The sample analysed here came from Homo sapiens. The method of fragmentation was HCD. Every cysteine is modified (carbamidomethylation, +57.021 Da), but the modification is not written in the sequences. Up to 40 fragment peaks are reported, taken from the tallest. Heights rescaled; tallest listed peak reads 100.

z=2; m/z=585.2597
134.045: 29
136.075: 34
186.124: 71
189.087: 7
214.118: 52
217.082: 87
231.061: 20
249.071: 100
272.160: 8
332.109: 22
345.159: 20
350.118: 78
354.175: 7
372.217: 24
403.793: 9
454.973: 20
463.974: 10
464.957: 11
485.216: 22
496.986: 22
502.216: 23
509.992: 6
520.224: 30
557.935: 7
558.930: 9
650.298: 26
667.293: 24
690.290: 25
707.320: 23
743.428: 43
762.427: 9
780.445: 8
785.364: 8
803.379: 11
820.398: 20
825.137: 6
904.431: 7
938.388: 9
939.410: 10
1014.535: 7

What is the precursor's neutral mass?
1168.505 Da, calculated as (m/z − 1.00728) × 2.

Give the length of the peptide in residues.
Peptide length = 11 residues.

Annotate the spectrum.
134.05 = y1; 249.07 = y2; 350.12 = y3; 520.22 = y5; 667.29 = y6; 214.12 = b2; 345.16 = b3; 650.30 = b6; 707.32 = b7; 820.40 = b8; 231.06 = y2-H2O; 332.11 = y3-H2O; 502.22 = y5-H2O; 938.39 = y9-H2O; 485.22 = b5-H2O; 690.29 = b7-NH3; 803.38 = b8-NH3; 186.12 = a2; 189.09 = internal-TD-CO; 217.08 = internal-TD; 272.16 = internal-GLT

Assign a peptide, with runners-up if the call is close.
NVMSAFGLTDD (confidence 99%)

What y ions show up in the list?
y1, y2, y3, y5 and y6.

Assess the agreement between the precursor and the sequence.
Error in ppm: -1.9 (calculated m/z 585.2608).

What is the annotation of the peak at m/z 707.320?
Identity of m/z 707.320: b7 - the first 7 residues (NVMSAFG), charge 1+.

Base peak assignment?
m/z 249.071: y2, the last 2 residues (DD), charge 1+.